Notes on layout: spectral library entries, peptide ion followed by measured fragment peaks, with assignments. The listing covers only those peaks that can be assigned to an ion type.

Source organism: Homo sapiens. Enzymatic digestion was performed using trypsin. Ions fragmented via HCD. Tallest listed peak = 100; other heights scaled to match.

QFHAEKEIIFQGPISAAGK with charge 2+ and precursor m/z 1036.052
110.071 32 Imm-H
120.081 19 Imm-F
129.102 34 y1-18
147.113 17 y1
155.082 14 int. GP
204.134 41 y2
209.103 29 int. HA
248.140 17 a2
258.124 21 b2-18
275.171 63 y3
276.135 21 b2
338.147 15 int. HAE
346.208 39 y4
355.197 19 int. GPIS
395.182 29 b3-18
396.166 40 b3-17
413.192 69 b3
433.240 99 y5
467.201 30 b4-17
484.232 14 b4
596.246 37 b5-17
613.270 32 b5
643.378 37 y7
700.397 95 y8
741.369 20 b6
811.433 23 y9-17
821.452 16 y16-17^2
828.456 26 y9
853.387 28 b7-17
870.411 24 b7
898.483 28 y17^2
965.479 25 b8-18
966.465 30 b8-17
975.525 63 y10
983.493 38 b8
1027.047 31 precursor-18^2
1027.542 100 precursor-17^2
1078.573 27 b9-18
1079.557 31 b9-17
1088.607 32 y11
1096.576 37 b9
1201.697 18 y12
1202.694 20 y12+i
1243.651 15 b10
1330.741 22 y13
1331.734 24 y13+i
1458.829 34 y14
1587.869 24 y15
1658.901 29 y16
1659.906 32 y16+i
Assignment confidence: 99%

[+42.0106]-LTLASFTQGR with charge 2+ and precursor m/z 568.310
120.081 9 Imm-F
128.108 50 a1
157.134 23 int. LA-28
175.119 9 y1
185.129 10 int. LA
187.145 16 int. TL-28
197.129 3 int. TL-18
215.139 12 int. TL
229.155 26 a2
232.142 7 y2
239.140 83 b2-18
257.150 32 b2
352.224 43 b3-18
360.201 7 y3
370.237 7 b3
423.263 2 b4-18
441.272 8 b4
461.248 32 y4
608.315 33 y5
677.338 3 y6-18
695.351 90 y6
766.387 100 y7
861.465 8 y8-18
879.471 83 y8
980.514 14 y9
Assignment confidence: 99%

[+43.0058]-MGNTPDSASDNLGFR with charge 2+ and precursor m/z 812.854
112.087 6 Imm-R-17
120.081 14 Imm-F
147.059 24 a1
158.093 3 y1-17
175.119 27 y1
181.097 3 int. TP-18
188.104 6 int. NT-28
198.088 3 int. NT-18
199.107 7 int. TP
204.080 23 a2
213.087 8 int. PD
216.098 18 int. NT
232.075 52 b2
255.108 7 int. GNT-18
273.119 7 int. GNT
300.119 3 int. PDS
318.123 7 a3
328.109 3 b3-18
329.091 3 b3-17
346.118 61 b3
379.208 17 y3
419.170 3 a4
429.154 12 b4-18
447.166 24 b4
492.293 4 y4
589.776 7 y11^2
606.337 48 y5
721.355 9 y6
808.397 27 y7
879.435 17 y8
966.464 46 y9
1081.487 20 y10
1160.528 9 y11-18
1178.544 100 y11
1279.587 3 y12
Assignment confidence: 99%